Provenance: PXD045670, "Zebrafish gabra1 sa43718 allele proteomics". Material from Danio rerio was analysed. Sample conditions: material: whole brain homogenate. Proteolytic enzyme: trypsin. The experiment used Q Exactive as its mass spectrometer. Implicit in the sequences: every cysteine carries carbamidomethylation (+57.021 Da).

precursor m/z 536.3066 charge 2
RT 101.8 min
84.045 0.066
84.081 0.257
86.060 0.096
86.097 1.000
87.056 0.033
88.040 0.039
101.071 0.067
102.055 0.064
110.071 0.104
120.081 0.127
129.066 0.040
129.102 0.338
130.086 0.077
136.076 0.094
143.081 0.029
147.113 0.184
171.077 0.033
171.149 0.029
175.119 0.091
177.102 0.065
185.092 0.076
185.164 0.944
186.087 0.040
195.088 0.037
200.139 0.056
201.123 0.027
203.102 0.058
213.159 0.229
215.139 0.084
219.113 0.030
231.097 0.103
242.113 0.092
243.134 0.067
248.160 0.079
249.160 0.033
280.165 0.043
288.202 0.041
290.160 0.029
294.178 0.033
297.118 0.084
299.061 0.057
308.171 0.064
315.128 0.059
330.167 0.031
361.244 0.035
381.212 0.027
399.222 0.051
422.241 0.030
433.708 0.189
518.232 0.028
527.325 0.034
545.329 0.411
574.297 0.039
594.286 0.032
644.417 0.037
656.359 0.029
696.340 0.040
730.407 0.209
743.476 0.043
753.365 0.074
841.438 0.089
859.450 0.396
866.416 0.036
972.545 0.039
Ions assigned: 147.113 -> y1 +K; 248.160 -> y2 +T; 361.244 -> y3 +I; 545.329 -> y5 +PS; 730.407 -> y7 +GQ; 859.450 -> y8 +E; 213.159 -> b2 +VI; 399.222 -> b4 +EG; 129.102 -> y1-H2O; 130.086 -> y1-NH3; 656.359 -> y6-NH3; 841.438 -> y8-H2O; 381.212 -> b4-H2O; 185.164 -> a2; 185.092 -> internal PS; 186.087 -> internal GQ; 201.123 -> internal SI; 215.139 -> internal IT; 243.134 -> internal IE; 297.118 -> internal EGQ-H2O; 315.128 -> internal EGQ; 84.045 -> imm. E-H2O; 84.081 -> imm. K-NH3; 86.097 -> imm. L/I; 101.071 -> imm. Q; 102.055 -> imm. E
Suggested sequence: VIEGQPSITK
Reliability: 50%
Could also be: VIEGQPSLTK, probability 50%
Mass alone cannot separate the I and L versions.
Measured neutral mass: 1070.599 Da